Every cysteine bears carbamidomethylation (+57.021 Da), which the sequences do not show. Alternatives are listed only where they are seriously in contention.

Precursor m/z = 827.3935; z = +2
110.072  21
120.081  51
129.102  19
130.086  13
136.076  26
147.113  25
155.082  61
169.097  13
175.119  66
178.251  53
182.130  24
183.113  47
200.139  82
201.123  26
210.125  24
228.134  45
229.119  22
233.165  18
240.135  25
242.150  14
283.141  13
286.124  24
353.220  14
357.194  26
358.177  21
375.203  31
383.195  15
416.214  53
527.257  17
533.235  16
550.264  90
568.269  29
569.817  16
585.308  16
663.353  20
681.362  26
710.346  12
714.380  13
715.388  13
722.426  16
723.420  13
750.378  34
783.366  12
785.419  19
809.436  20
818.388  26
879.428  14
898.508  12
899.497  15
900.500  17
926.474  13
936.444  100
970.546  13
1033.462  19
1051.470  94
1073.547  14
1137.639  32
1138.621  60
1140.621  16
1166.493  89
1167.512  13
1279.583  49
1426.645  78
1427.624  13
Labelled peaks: 936.44 -> y8, 1051.47 -> y9, 550.26 -> y4, 1166.49 -> y10, 200.14 -> a2, 1426.65 -> y12, 175.12 -> y1, 120.08 -> Imm-F, 1279.58 -> y11, 183.11 -> int(SL-H2O), 228.13 -> b2, 750.38 -> y6, 375.20 -> b3, 818.39 -> parent-H2O^2+, 136.08 -> Imm-Y, 357.19 -> b3-H2O, 201.12 -> int(SL), 210.13 -> b2-H2O, 358.18 -> b3-NH3, 663.35 -> y5, 1033.46 -> y9-H2O, 585.31 -> b5-H2O, 533.24 -> y4-NH3, 879.43 -> y7
Likeliest peptide: QVFLDDGESLPYDR
P(correct): 0.99
Mods: none; Molecular formula: C73H108N18O26; Monoisotopic mass: 1652.7682 Da; Matched intensity: 56%; Bond coverage: 10 of 13; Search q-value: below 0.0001; From protein: NADH-dependent phenylglyoxylate dehydrogenase subunit epsilon (padH, A0A1J5NYC2); Residues: 87-100
Likely interfering peptide: VEPGMPAALAGLQPGDK (2+, m/z 825.93): 147.11 -> y1, 229.12 -> b2, 383.20 -> b4, 416.21 -> y4, 714.38 -> y7, 785.42 -> y8

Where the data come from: organism=Moorella thermoacetica ATCC 39073. Sample conditions: strain: ATCC 39073. Enzyme used for proteolysis: trypsin. Acquisition: HCD on Orbitrap Fusion Lumos.